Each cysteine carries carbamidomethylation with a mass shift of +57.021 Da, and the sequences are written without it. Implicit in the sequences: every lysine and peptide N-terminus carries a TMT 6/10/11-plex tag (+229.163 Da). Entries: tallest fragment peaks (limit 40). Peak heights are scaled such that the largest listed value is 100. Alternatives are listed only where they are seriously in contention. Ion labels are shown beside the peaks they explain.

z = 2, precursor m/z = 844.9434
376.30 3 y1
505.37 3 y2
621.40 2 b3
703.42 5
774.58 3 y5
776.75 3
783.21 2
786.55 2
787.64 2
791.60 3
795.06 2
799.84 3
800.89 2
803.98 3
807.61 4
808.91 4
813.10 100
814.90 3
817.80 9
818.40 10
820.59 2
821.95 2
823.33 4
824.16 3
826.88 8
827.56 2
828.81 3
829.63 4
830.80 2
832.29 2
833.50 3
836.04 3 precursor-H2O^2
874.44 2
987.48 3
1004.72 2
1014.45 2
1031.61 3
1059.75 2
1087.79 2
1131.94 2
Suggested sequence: MMEM(+15.99)FGLVEK
Probability: 65%
Alternative assignments: M(+15.99)MEMFGLVEK 20%; anything else 15%
Positional isomers that this scan does not fully resolve.
Organism: Mus musculus
Neutral mass: 1687.872 Da

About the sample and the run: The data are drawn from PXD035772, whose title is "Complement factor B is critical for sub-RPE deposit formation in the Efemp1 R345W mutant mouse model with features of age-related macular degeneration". The origin of the sample is Mus musculus. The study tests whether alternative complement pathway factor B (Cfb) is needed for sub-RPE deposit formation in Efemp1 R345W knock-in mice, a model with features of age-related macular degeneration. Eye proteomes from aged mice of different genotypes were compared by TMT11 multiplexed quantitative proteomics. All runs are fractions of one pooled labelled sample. Digestion was done with trypsin. These are CID spectra acquired on Orbitrap Fusion Lumos. MS2 resolution: low (0.5 m/z tolerance).